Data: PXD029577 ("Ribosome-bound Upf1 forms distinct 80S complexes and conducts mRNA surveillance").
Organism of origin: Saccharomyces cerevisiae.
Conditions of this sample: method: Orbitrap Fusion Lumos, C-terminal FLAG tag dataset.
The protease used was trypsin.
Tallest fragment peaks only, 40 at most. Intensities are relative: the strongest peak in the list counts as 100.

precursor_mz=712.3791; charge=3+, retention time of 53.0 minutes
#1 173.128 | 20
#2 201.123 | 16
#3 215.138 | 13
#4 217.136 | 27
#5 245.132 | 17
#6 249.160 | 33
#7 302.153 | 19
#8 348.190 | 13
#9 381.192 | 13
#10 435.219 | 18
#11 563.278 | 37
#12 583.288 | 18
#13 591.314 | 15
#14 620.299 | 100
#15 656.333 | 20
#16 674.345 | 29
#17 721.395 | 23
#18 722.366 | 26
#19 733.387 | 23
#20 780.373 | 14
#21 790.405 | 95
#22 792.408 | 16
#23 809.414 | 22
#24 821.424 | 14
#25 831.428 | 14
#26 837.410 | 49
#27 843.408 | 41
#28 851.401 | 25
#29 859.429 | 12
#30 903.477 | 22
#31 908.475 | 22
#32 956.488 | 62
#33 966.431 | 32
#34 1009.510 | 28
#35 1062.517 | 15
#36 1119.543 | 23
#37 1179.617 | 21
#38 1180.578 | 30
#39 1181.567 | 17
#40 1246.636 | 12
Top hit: YIPPWTTPYIIGIGGASGSGK - firm, 99%
Calculated mass: 2134.1099 Da; Organism: Saccharomyces cerevisiae
Ion assignments:
| m/z | ion |
|---|---|
| 249.16 | a2 |
| 348.19 | y4 |
| 381.19 | internal PPW |
| 435.22 | y5 |
| 563.28 | y7 |
| 583.29 | internal PPWTT |
| 620.30 | y8 |
| 733.39 | y9 |
| 790.41 | y10 |
| 859.43 | b7 |
| 903.48 | y11 |
| 956.49 | b8 |
| 1119.54 | b9 |
| 1179.62 | y13 |